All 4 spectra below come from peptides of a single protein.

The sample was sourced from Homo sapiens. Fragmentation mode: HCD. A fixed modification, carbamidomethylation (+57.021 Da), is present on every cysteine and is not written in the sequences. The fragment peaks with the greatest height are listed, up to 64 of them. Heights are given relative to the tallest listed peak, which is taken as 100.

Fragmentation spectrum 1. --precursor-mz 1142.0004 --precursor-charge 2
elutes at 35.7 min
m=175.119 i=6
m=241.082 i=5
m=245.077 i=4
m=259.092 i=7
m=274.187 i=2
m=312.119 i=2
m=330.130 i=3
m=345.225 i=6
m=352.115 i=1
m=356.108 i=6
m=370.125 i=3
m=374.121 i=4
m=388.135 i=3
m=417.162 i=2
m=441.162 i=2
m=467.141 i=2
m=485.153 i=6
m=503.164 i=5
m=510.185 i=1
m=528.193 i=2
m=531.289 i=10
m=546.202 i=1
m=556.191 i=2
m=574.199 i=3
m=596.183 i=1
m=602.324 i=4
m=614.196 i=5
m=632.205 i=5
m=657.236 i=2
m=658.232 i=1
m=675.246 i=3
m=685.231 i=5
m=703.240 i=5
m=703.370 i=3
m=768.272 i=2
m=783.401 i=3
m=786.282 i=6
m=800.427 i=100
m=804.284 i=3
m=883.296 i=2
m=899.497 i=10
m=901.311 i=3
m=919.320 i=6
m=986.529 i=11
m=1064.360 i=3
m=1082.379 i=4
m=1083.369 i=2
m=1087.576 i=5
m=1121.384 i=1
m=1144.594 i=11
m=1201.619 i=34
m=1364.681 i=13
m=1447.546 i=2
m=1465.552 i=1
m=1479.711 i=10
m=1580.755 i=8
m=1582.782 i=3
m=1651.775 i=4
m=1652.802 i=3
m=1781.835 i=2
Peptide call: EDEEEATDYGGTSVPTAGEAVR, confident
Ions assigned: y1 = 175.119, EE-H2O internal = 241.082, b2 = 245.077, EE internal = 259.092, y2 = 274.187, EEA-H2O internal = 312.119, EEA internal = 330.130, y3 = 345.225, b3-H2O = 356.108, EEE-H2O internal = 370.125, b3 = 374.121, EEE internal = 388.135, EATD internal = 417.162, b4-H2O = 485.153, b4 = 503.164, y5 = 531.289, y6 = 602.324, b5-H2O = 614.196, b5 = 632.205, a6 = 675.246, b6-H2O = 685.231, b6 = 703.240, y7 = 703.370, y8-NH3 = 783.401, b7-H2O = 786.282, y8 = 800.427, b7 = 804.284, y9 = 899.497, b8-H2O = 901.311, b8 = 919.320, y10 = 986.529, b9-H2O = 1064.360, b9 = 1082.379, y11 = 1087.576, b10-H2O = 1121.384, y12 = 1144.594, y13 = 1201.619, y14 = 1364.681, b14-H2O = 1465.552, y15 = 1479.711, y16 = 1580.755, y17 = 1651.775

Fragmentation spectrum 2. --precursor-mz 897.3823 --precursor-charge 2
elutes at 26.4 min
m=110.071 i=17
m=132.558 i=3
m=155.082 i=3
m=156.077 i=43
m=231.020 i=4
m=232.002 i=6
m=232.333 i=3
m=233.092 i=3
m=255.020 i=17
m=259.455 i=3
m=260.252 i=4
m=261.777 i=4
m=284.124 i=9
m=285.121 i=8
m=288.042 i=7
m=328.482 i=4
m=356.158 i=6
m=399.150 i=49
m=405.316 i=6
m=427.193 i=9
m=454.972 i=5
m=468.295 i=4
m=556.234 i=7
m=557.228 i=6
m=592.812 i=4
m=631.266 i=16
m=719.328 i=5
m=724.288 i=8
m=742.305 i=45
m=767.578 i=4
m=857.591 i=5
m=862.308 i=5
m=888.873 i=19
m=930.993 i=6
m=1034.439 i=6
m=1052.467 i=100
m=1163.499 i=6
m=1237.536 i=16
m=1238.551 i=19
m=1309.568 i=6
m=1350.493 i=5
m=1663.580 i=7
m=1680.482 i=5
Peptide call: PGEDSAGQPAQAEEAAEH, confident
Ions assigned: imm H = 110.071, b2 = 155.082, y1 = 156.077, b3 = 284.124, y2 = 285.121, y3 = 356.158, b4 = 399.150, y4 = 427.193, y5 = 556.234, b6 = 557.228, b8-H2O = 724.288, b8 = 742.305, p-NH3++ = 888.873, y10-H2O = 1034.439, y10 = 1052.467, y11-NH3 = 1163.499, y12 = 1237.536, b13 = 1238.551

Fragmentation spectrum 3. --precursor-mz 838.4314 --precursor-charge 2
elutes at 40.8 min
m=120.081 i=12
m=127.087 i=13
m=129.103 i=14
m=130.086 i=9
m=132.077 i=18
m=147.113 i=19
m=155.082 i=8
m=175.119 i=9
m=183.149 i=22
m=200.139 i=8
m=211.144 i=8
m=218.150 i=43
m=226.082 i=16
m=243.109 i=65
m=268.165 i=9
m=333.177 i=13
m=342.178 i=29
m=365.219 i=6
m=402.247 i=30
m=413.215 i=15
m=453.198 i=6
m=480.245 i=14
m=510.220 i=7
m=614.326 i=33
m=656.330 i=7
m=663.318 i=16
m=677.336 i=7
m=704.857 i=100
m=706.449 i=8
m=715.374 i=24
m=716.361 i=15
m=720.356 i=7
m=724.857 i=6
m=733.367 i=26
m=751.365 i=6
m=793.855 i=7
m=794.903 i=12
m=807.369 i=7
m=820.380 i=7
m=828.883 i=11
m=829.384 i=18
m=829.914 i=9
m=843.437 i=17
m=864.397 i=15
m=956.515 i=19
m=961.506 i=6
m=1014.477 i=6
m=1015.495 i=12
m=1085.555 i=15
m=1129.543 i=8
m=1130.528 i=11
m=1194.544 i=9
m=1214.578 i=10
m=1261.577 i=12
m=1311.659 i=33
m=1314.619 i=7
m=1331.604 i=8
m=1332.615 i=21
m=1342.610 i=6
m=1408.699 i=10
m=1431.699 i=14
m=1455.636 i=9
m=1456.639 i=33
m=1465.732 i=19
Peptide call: PLGPPEELQTPDGAVR, fairly confident
Ions assigned: GP-CO internal = 127.087, GP internal = 155.082, y1 = 175.119, a2 = 183.149, b2 = 211.144, b3 = 268.165, b4 = 365.219, y4 = 402.247, y8-H2O++ = 413.215, PPEE internal = 453.198, y6 = 614.326, y12++ = 656.330, y13++ = 704.857, y7 = 715.374, b7 = 720.356, y14-NH3++ = 724.857, y14++ = 733.367, y8 = 843.437, y9 = 956.515, b9 = 961.506, y10 = 1085.555, y12 = 1311.659, b13-NH3 = 1314.619, y13 = 1408.699, y14 = 1465.732

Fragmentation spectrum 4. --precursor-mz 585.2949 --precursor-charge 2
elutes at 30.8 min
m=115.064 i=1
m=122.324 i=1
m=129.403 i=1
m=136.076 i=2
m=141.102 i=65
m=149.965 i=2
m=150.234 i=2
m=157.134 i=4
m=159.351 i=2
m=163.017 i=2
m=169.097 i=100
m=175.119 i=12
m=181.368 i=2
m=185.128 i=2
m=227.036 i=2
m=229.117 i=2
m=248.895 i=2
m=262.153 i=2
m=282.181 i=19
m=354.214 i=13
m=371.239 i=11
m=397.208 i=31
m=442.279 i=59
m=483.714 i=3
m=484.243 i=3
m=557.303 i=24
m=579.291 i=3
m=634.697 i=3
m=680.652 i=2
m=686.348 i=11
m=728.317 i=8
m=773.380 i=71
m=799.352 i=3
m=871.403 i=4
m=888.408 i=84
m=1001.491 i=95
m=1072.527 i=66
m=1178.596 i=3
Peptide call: PALDSEDAPVR, confident
Ions assigned: a2 = 141.102, AL-CO internal = 157.134, b2 = 169.097, y1 = 175.119, AL internal = 185.128, LD internal = 229.117, b3 = 282.181, y3-NH3 = 354.214, y3 = 371.239, b4 = 397.208, y4 = 442.279, b5 = 484.243, y5 = 557.303, y6 = 686.348, b7 = 728.317, y7 = 773.380, b8 = 799.352, y8 = 888.408, y9 = 1001.491, y10 = 1072.527

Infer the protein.
Tigger transposable element-derived protein 5 (TIGD5, Q53EQ6).

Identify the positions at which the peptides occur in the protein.
PALDSEDAPVR (370-380), PLGPPEELQTPDGAVR (385-400), PGEDSAGQPAQAEEAAEH (489-506), EDEEEATDYGGTSVPTAGEAVR (572-593).

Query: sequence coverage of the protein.
67 of 642 residues; coverage 10%.